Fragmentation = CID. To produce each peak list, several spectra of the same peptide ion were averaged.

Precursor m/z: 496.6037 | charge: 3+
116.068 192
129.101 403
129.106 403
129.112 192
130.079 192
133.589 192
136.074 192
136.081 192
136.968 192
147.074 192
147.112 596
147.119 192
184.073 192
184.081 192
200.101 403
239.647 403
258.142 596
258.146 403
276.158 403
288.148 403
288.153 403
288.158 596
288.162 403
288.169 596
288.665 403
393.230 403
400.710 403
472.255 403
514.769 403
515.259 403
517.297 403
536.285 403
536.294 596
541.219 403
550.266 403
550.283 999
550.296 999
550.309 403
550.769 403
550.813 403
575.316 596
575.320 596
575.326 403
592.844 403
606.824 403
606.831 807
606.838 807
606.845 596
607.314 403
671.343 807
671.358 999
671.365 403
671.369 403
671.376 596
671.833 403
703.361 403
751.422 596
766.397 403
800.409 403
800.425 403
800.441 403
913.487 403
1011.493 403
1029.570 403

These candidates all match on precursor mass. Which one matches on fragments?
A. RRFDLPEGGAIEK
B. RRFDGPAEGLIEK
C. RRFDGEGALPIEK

The answer is A. Matched b and y ions per candidate: 14 for A, 11 for B and 9 for C.

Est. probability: 99%
Peak labels:
* 129.101 = y1-H2O
* 129.112 = a1
* 147.112 = y1
* 258.146 = y2-H2O
* 276.158 = y2
* 288.158 = b4 2+
* 393.230 = b6 2+
* 400.710 = y8 2+
* 514.769 = b9 2+
* 517.297 = y5
* 550.283 = b10 2+
* 575.316 = b4
* 606.831 = b11 2+
* 671.343 = b12 2+
* 671.365 = b5-NH3
* 703.361 = y7
* 800.409 = y8
* 913.487 = y9
* 1011.493 = b9-NH3